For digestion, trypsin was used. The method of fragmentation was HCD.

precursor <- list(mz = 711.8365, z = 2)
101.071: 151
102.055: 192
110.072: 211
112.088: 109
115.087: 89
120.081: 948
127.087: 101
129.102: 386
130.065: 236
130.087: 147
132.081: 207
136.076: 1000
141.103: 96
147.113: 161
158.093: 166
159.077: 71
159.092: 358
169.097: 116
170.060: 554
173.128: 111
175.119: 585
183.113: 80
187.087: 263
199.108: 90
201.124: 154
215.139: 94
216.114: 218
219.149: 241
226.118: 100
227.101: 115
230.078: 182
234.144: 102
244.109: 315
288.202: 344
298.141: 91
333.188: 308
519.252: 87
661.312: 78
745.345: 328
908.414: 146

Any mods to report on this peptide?
Nope.

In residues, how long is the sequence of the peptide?
It has 13 residues.

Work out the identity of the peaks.
E immonium (102.055); R-NH3 immonium (112.088); Y immonium (136.076); y(1)-NH3+ (158.093); W immonium (159.092); y(1)+ (175.119); a(2)+ (216.114); b(2)+ (244.109); int(PEA) (298.141); y(3)+ (333.188); y(5)+ (519.252); y(7)+ (745.345); y(8)+ (908.414)

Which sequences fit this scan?
GWASLYPEADASR
Probability correct: 95%
Could also be: -

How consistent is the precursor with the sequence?
Calculated m/z: 711.8360; error: +0.6 ppm.